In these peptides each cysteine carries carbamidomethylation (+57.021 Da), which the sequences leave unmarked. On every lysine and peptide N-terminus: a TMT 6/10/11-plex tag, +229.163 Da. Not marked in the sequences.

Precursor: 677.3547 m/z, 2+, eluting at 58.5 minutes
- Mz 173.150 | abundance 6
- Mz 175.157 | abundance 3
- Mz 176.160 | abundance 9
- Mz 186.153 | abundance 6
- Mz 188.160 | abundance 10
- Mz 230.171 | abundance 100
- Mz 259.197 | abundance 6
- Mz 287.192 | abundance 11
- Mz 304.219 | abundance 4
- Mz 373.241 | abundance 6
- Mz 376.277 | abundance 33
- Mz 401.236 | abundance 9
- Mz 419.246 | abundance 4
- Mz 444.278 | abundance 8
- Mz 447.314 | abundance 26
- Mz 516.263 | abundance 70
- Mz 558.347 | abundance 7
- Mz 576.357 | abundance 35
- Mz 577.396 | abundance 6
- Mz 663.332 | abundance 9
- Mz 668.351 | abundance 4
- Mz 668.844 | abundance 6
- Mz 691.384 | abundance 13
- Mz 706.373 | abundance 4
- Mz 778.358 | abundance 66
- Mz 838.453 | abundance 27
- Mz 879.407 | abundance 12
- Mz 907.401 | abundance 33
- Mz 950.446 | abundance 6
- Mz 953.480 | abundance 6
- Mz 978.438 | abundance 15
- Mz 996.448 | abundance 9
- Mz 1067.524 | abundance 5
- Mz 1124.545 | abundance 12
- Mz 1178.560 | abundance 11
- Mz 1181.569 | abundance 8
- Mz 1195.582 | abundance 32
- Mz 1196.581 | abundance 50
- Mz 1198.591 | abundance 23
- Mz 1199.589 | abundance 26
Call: GNDFDEAK 0.99
Modifications: only the fixed ones
Molecular formula: C53[13C]8H94N12[15N]2O20
Precursor error: -2.2 ppm
Matched intensity: 69%
Bond coverage: 7 of 7
Protein match: Threonine dehydratase, mitochondrial (ILV1, P00927)
Residues: 179-186
Species: Saccharomyces cerevisiae
Measured neutral mass: 1352.695 Da
Termini: one end was not made by the enzyme
Fragment annotation: whole tag = 230.171; a1 = 259.197; b1 = 287.192; a2 = 373.241; y1 = 376.277; b2 = 401.236; y2 = 447.314; b3 = 516.263; y3-H2O = 558.347; y3 = 576.357; b4 = 663.332; p-H2O^2+ = 668.351; p-NH3^2+ = 668.844; y4 = 691.384; b5 = 778.358; y5 = 838.453; a6 = 879.407; b6 = 907.401; a7 = 950.446; y6 = 953.480; b7 = 978.438; y7 = 1067.524

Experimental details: Species of origin: Saccharomyces cerevisiae. Sample conditions: strain: BY4743 (diploid); material: isolated nuclei. Cleavage enzyme: trypsin. Instrument | Q Exactive.